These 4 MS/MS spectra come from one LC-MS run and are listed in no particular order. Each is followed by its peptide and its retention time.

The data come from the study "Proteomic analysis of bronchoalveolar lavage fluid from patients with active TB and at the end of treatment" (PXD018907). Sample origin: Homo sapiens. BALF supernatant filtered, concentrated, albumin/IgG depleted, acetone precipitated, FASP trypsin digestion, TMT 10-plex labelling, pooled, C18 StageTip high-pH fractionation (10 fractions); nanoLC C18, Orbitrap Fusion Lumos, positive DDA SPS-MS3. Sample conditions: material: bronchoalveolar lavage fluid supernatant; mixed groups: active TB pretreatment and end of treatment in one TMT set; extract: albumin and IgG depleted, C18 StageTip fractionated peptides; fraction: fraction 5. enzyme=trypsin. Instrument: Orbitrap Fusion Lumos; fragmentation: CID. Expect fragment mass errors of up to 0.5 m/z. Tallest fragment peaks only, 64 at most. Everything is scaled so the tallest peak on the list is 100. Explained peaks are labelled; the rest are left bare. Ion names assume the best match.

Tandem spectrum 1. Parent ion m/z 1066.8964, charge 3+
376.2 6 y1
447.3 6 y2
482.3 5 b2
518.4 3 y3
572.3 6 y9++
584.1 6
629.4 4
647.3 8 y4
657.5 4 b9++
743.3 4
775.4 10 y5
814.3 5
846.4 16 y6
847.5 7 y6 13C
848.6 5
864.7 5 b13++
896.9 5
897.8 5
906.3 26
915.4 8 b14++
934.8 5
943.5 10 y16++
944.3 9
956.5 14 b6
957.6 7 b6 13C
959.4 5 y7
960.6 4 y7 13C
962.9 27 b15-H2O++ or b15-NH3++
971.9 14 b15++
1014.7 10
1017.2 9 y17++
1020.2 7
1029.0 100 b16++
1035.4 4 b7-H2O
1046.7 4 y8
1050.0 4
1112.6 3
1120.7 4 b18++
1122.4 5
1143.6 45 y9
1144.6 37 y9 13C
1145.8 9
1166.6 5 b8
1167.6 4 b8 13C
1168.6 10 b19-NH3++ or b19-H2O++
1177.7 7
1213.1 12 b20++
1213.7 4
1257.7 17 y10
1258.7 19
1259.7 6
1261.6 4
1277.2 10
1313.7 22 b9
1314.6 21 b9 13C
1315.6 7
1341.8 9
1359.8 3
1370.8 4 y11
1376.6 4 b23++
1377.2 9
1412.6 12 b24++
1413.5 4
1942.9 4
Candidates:
1. (+229.16)-HDPTFEPLFPSETTLNPSLAQEAAK(+229.16) 0.99
Eluted at 88.3 min

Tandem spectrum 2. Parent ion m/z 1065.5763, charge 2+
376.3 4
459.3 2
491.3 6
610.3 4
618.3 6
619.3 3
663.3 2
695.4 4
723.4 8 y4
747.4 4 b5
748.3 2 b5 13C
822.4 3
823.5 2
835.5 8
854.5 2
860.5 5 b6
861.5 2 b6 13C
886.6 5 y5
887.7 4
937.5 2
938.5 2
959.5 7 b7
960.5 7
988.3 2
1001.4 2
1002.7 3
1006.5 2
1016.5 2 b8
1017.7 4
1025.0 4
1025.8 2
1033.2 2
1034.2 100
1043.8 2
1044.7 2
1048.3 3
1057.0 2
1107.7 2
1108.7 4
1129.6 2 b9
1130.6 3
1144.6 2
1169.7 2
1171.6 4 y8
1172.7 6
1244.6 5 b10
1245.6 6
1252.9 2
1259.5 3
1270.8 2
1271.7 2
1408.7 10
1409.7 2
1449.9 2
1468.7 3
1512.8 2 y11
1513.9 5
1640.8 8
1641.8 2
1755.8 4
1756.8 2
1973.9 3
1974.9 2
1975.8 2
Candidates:
1. (+229.16)-SSVDELVGIDYSLM(+15.99)K(+229.16) 0.99
Eluted at 91.1 min

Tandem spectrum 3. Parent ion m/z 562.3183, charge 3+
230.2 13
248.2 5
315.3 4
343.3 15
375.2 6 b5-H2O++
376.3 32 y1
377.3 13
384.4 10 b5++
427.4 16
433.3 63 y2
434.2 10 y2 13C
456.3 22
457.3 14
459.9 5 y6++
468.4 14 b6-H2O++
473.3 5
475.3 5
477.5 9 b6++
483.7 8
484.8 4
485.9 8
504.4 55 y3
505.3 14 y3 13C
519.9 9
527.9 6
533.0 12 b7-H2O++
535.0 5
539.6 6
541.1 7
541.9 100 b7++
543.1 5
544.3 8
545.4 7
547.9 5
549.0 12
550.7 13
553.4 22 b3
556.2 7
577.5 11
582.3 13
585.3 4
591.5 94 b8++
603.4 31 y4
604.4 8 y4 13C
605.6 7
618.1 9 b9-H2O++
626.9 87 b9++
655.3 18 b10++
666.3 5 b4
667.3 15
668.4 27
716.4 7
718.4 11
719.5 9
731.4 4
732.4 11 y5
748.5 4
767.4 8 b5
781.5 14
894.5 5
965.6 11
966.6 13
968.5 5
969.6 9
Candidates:
1. (+229.16)-DAHLTWEVAGK(+229.16) 0.99
Eluted at 63.3 min

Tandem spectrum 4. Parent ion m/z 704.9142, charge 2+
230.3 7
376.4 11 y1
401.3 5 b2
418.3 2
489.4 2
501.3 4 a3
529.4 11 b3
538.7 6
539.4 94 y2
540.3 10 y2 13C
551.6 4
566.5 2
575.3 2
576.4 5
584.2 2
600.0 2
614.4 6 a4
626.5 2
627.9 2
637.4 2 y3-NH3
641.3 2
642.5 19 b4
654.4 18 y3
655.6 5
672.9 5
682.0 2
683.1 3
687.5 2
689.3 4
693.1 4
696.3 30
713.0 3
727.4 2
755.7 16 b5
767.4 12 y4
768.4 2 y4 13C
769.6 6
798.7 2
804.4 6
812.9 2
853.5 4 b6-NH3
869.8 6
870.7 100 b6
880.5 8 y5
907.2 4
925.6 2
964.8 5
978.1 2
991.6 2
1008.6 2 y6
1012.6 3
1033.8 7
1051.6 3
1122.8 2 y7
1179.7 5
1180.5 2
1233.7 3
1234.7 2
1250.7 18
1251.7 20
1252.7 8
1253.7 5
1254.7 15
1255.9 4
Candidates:
1. (+229.16)-GNQLIDYK(+229.16) 0.99
Eluted at 61.3 min